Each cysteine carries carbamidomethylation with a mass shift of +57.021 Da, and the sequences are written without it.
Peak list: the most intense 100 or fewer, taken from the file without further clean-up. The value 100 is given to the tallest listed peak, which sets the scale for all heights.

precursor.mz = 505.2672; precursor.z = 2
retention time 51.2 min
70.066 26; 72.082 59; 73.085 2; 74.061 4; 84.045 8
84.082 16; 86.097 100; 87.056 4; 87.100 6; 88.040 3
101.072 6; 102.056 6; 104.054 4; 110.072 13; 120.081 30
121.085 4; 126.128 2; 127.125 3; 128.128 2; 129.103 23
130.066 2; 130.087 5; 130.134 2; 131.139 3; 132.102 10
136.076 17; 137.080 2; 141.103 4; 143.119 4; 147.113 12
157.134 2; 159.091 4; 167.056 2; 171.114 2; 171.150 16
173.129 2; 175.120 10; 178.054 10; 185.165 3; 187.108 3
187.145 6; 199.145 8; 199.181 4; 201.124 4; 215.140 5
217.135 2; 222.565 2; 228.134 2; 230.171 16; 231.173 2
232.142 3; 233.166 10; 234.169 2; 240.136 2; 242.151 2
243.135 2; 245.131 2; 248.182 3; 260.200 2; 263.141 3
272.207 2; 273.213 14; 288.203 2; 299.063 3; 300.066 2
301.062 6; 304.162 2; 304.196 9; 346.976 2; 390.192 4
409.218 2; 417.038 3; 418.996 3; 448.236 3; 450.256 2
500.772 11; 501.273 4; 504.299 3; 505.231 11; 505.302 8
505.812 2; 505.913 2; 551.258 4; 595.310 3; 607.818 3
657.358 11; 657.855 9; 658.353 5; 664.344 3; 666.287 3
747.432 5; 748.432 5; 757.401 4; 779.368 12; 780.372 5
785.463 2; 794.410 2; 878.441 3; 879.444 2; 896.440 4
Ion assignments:
y1 +R: 175.120
y3 +LC: 448.236
y4 +F: 595.310
y7 +SDV: 896.440
b2 +IS: 201.124
y7-H2O: 878.441
b6-H2O: 657.358
a2: 173.129
Imm-V: 72.082
Imm-L/I: 86.097
Imm-D: 88.040
Imm-F: 120.081
Imm-V 13C: 73.085
Imm-L/I 13C: 87.100
Imm-F 13C: 121.085
y7-H2O 13C: 879.444
Call: ISDVFLCR
Confidence in the match: 90%
Modified residues: only the fixed ones
Elemental formula: C44H72N12O13S
Calculated mass: 1008.5063 Da
Error: +13.5 ppm
Share of listed intensity explained: 35%
Organism: Homo sapiens
Measured neutral mass: 1008.520 Da

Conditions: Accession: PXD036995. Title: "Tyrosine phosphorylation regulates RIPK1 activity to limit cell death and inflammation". In terms of species, the sample is from Homo sapiens. The study asks how tyrosine phosphorylation of RIPK1 regulates TNF-induced cell death and inflammation. For the proteomics part, Flag-tagged human RIPK1 was overexpressed in HEK293T cells and immunoprecipitated to identify associated proteins, including candidate kinases, by LC-MS/MS of excised gel bands. Protein cleavage by trypsin. Run on Orbitrap Fusion, fragmented with HCD.